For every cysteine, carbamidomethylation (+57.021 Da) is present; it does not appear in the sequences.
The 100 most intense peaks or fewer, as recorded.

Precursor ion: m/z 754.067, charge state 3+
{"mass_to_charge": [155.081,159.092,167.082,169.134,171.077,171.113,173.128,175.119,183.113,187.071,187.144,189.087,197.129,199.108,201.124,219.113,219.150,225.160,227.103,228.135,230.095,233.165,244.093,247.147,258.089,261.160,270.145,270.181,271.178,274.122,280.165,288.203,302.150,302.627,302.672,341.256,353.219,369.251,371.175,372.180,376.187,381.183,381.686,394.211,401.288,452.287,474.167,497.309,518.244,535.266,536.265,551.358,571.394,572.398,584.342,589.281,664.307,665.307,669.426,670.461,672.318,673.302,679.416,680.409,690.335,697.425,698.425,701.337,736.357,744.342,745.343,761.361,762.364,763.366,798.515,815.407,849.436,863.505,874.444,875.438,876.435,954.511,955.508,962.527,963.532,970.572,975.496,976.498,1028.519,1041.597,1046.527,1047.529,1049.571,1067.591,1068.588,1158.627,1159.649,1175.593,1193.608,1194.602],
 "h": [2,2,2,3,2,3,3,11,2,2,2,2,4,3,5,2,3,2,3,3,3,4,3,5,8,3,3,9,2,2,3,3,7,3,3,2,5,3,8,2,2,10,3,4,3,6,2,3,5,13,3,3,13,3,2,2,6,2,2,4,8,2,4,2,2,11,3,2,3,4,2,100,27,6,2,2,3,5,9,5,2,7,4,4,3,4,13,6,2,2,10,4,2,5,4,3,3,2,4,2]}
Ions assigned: {"175.119": "y(1)", "288.203": "y(2)", "535.266": "y(4)", "664.307": "y(5)", "761.361": "y(6)", "381.183": "y(6) 2+", "874.444": "y(7)", "975.496": "y(8)", "1046.527": "y(9)", "1193.608": "y(10)", "171.113": "b(2)", "270.181": "b(3)", "369.251": "b(4)", "497.309": "b(5)", "584.342": "b(6)", "697.425": "b(7)", "954.511": "b(9)", "1067.591": "b(10)", "271.178": "y(2)-NH3", "518.244": "y(4)-NH3", "744.342": "y(6)-NH3", "1028.519": "y(9)-H2O", "1175.593": "y(10)-H2O", "679.416": "b(7)-H2O", "1049.571": "b(10)-H2O", "341.256": "a(4)", "669.426": "a(7)", "173.128": "int(SL-CO)", "183.113": "int(SL-H2O)", "199.108": "int(PE-CO)", "201.124": "int(SL)", "219.113": "int(FA)", "227.103": "int(PE)", "228.135": "int(VQ)", "230.095": "int(PC-CO)", "233.165": "int(LF-CO)", "258.089": "int(PC)", "261.160": "int(LF)", "274.122": "int(CL)", "371.175": "int(LPC)", "474.167": "int(PESC)", "589.281": "int(PCLFA)", "372.180": "int(LPC) 13C", "381.686": "y(6) 2+ 13C", "536.265": "y(4) 13C", "665.307": "y(5) 13C", "698.425": "b(7) 13C", "745.343": "y(6)-NH3 13C", "762.364": "y(6) 13C", "763.366": "y(6) 13C2", "955.508": "b(9) 13C", "976.498": "y(8) 13C", "1047.529": "y(9) 13C", "1068.588": "b(10) 13C", "1194.602": "y(10) 13C"}
Possible sequences:
1. LGVVQSLPCLFATLPESCLR (99%)
Chemical formula: C100H166N26O29S2
Explained intensity: 71%
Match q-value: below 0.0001
From protein: Serine:threonine protein phosphatase 2A 65 kDa (EmuJ_001104400, A0A068YJ33)
Location: 443-462
Species: Echinococcus multilocularis
Measured neutral mass: 2259.179 Da
Order taken from the database: L1-G2, P8-C9, S17-C18

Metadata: Sample source (organism): Echinococcus multilocularis. Conditions of this sample: material: metacestode vesicle tissue; method: nanoLC C18, Q Exactive, data-dependent label-free. The proteins were cleaved with trypsin. These are HCD spectra.